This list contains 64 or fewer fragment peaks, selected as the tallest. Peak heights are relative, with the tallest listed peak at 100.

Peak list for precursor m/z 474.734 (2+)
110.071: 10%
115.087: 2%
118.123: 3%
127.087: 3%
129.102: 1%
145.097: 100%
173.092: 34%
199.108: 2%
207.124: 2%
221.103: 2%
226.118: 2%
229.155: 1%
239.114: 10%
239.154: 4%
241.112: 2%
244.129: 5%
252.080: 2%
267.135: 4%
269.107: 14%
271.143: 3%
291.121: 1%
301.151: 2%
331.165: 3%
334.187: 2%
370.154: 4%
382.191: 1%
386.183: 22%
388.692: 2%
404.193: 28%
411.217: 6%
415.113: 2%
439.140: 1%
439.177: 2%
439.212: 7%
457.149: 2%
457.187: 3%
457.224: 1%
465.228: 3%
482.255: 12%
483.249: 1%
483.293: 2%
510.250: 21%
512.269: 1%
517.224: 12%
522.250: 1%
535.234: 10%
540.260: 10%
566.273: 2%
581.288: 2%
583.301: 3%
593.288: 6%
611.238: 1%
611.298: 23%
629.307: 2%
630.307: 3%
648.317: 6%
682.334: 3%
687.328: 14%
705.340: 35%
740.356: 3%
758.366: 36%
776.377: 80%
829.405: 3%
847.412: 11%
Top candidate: TAAGLMHTF [0.99]
Mods: none | Chemical formula: C42H65N11O12S | Theoretical neutral mass: 947.4535 Da | Matched intensity: 77% | Cleavages seen: 7 of 8 | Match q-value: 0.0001 | Residues the ladder does not order: T8-F9
Fragment annotation:
immonium H: 110.071
a2: 145.097
b2: 173.092
int. HT-18: 221.103
b3-18: 226.118
int. HT: 239.114
int. MH-28: 241.112
b3: 244.129
y2: 267.135
int. MH: 269.107
b4: 301.151
int. MHT: 370.154
int. LMH: 382.191
y3-18: 386.183
y7^2: 388.692
y3: 404.193
int. GLMH: 439.212
y4-18: 517.224
y4: 535.234
y5-18: 630.307
y5: 648.317
b7: 682.334
y6-18: 687.328
y6: 705.340
y7-18: 758.366
y7: 776.377
y8-18: 829.405
y8: 847.412

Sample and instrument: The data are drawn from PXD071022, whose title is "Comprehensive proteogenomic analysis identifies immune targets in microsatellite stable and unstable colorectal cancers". The sample under study is from Homo sapiens. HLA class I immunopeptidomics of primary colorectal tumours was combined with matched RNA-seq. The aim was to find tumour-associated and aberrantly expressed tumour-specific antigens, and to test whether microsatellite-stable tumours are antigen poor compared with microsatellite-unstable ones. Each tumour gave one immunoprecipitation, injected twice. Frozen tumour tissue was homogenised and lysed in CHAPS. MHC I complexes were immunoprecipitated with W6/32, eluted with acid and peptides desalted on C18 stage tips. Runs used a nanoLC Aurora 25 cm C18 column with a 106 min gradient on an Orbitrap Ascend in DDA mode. Recorded for this sample: material: primary tumor tissue (sigmoid colon); clinical group: colon adenocarcinoma; extract: HLA class I peptides (W6/32 immunoprecipitation). Keep in mind that nobody digested this sample with a protease before measuring it. Mass spectrometer: Orbitrap Ascend.